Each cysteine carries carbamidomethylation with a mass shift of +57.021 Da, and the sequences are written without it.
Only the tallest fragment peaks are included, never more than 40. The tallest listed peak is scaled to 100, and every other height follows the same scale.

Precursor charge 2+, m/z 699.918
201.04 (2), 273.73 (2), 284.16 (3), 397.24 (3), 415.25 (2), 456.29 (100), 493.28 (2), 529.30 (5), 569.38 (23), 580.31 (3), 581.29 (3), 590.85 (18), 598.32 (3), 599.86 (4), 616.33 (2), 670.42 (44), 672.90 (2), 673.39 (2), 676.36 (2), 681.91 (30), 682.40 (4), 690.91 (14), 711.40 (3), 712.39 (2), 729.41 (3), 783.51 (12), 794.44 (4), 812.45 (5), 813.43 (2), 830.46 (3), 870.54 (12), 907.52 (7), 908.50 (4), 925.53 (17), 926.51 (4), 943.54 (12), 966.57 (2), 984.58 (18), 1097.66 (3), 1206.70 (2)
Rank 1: ISTLNSLTLPALR, 99%
Modified residues: none
Monoisotopic mass: 1397.8242 Da
Share of listed intensity explained: 82%
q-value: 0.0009
Observed mass: 1397.821 Da
Stretches of unproven order: I1-S2, P10-R13
What each peak is:
  284.16 b3-H2O
  397.24 b4-H2O
  415.25 b4
  456.29 y4
  529.30 b5
  569.38 y5
  590.85 y11-H2O^2
  598.32 b6-H2O
  599.86 y11^2
  616.33 b6
  670.42 y6
  690.91 p-H2O^2
  711.40 b7-H2O
  712.39 b7-NH3
  729.41 b7
  783.51 y7
  812.45 b8-H2O
  813.43 b8-NH3
  830.46 b8
  870.54 y8
  925.53 b9-H2O
  926.51 b9-NH3
  943.54 b9
  966.57 y9-H2O
  984.58 y9
  1097.66 y10
  1206.70 b12-H2O

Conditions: Protease for the digest: trypsin. MS/MS on LTQ Orbitrap, fragmentation by CID.